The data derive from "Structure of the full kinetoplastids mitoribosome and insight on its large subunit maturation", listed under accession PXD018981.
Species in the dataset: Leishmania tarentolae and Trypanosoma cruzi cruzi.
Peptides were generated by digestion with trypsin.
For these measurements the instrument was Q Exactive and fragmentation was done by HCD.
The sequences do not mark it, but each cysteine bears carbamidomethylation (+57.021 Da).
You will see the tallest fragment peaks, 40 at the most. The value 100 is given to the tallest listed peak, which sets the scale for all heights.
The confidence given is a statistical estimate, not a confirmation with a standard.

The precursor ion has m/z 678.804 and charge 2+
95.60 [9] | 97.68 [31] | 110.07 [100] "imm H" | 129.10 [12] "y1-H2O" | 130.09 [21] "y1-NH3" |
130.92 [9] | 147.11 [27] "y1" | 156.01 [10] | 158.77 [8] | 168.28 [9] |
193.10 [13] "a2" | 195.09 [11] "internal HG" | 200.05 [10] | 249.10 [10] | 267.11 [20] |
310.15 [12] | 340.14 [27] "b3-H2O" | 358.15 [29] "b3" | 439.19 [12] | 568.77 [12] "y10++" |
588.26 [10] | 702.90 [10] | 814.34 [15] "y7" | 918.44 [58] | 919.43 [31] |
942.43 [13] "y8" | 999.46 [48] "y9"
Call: GYHGKNDYSGMK 90%
PTMs: none
Molecular formula: C58H85N17O19S
Monoisotopic mass: 1355.5928 Da
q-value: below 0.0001
Source protein: Ubiquitin-like domain-containing protein (LtaPh_2522800, A0A640KJV3)
Species: Leishmania tarentolae
Measured neutral mass: 1355.593 Da
Stretches of unproven order: G1-Y2, N6-M11